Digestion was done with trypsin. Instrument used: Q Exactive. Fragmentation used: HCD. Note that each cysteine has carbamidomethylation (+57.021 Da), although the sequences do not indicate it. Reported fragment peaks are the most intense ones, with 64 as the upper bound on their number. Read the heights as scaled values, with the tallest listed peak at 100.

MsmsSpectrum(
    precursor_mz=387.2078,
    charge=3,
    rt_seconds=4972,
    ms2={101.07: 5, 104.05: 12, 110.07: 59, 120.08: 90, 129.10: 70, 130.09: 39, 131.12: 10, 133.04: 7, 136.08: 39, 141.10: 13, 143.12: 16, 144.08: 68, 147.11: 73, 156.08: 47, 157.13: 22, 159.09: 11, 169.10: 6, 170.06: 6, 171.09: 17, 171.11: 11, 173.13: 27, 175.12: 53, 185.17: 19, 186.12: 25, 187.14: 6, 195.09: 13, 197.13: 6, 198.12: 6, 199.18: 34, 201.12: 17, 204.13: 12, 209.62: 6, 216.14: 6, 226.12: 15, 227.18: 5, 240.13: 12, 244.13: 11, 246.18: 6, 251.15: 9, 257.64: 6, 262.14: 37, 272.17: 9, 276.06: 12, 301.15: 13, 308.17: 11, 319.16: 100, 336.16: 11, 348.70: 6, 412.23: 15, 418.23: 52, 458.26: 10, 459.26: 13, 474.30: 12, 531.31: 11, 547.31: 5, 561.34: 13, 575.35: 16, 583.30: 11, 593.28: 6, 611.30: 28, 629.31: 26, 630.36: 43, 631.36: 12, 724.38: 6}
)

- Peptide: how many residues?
  The peptide has 11 residues.

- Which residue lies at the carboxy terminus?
  K, lysine.

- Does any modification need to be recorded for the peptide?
  Yes, the peptide is modified: deamidation on N10.

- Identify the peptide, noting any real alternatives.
  LGHSFSLVGN[Deamidated]K
Certainty: very high
Could also be: -

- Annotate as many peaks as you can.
  * 319.16 = y3
* 120.08 = immonium F
* 147.11 = y1
* 129.10 = y1-H2O
* 110.07 = immonium H
* 418.23 = y4
* 130.09 = y1-NH3
* 262.14 = y2
* 611.30 = b6-H2O
* 173.13 = int(SL-CO)
* 629.31 = b6
* 201.12 = int(SL)
* 143.12 = a2
* 412.23 = b8-H2O²⁺
* 301.15 = y3-H2O
* 195.09 = int(GH)
* 171.11 = b2
* 244.13 = y2-H2O
* 531.31 = y5
* 308.17 = b3
* 724.38 = b7-H2O
* 209.62 = y4²⁺

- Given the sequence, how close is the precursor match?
  A theoretical m/z of 387.2084 puts the error at -1.5 ppm.

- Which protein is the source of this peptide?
  Host cell factor 1 (HCFC1, P51610, Homo sapiens), residues 138 to 148; number of other genes with the same peptide: 14.